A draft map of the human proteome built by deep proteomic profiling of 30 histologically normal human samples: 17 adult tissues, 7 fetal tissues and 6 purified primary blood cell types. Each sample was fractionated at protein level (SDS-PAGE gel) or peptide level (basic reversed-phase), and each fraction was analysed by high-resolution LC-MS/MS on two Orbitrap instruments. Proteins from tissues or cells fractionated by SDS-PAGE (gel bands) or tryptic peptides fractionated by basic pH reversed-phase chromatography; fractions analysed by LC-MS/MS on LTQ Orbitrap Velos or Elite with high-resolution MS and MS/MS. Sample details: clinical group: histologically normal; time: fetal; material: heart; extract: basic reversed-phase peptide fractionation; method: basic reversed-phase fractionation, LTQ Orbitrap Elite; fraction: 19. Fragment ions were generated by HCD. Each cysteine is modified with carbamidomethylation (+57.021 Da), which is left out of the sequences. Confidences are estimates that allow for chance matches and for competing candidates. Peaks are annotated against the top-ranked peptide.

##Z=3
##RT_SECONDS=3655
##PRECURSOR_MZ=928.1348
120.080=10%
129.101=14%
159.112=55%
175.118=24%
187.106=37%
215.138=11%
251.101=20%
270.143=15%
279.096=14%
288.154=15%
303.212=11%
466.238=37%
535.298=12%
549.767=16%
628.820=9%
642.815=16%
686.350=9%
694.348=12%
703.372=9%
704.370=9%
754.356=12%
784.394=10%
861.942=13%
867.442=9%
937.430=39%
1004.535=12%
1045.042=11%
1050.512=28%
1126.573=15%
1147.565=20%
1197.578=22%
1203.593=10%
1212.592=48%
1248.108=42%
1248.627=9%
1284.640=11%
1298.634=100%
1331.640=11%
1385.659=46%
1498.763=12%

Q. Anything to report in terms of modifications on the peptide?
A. No.

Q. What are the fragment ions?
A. y1+ +R = 175.118 | y4+ +SGF = 466.238 | y6+ +LD = 694.348 | y9+ +INE = 1050.512 | y10+ +F = 1197.578 | y11+ +T = 1298.634 | y12+ +S = 1385.659 | y18++ = 1045.042 | y19++ +Y = 1126.573 | y21++ +GD = 1212.592 | y22++ +A = 1248.108 | b2+ +SV = 187.106 | b3+ +T = 288.154 | b9+ = 937.430 | b11+ +PL = 1147.565 | b12++ +H = 642.815 | y21-H2O++ = 1203.593 | b3-H2O+ = 270.143 | b15-H2O++ = 784.394 | a2+ = 159.112 | internal-YS = 251.101 | internal-DY = 279.096 | F immonium = 120.080

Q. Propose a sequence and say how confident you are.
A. SVTAGDYSRPLHISTFINELDSGFR
Confidence: 99%

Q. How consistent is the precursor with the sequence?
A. Calculation gives m/z 928.1313, hence an error of +3.7 ppm.

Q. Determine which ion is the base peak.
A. mz=1298.634; ion=y11+; description=the last 11 residues (TFINELDSGFR), charge 1+

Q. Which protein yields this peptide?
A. Translin (TSN, Q15631), residues 158 to 182.

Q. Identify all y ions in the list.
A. y1, y4, y6, y9, y10, y11, y12, y18, y19, y21 and y22.